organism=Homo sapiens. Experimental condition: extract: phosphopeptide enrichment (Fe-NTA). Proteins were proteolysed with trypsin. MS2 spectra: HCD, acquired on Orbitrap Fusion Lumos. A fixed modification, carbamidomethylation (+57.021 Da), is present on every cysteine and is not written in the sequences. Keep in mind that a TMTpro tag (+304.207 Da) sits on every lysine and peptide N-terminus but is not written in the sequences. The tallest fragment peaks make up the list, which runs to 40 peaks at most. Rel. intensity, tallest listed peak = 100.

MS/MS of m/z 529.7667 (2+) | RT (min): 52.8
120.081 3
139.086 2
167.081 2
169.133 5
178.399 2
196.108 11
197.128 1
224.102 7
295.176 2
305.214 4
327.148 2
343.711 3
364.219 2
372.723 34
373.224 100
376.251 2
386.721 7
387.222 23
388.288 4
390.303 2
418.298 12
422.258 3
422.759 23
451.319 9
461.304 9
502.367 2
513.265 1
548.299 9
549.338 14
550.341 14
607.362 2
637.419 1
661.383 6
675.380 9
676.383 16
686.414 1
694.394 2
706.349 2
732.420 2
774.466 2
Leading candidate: LMGS(ph)PVA [highly likely]
Precursor error: -1.4 ppm | Matched intensity: 12% | Protein: Serine/Arginine-related protein 53 (RSRC1, Q96IZ7) | Residues: 328-334 | Observed mass: 1057.519 Da | Order taken from the database: G3-A7
Fragment assignments: {"b1": 418.298, "b2": 549.338, "b4-H3PO4": 675.380, "a1": 390.303, "intact tag": 305.214}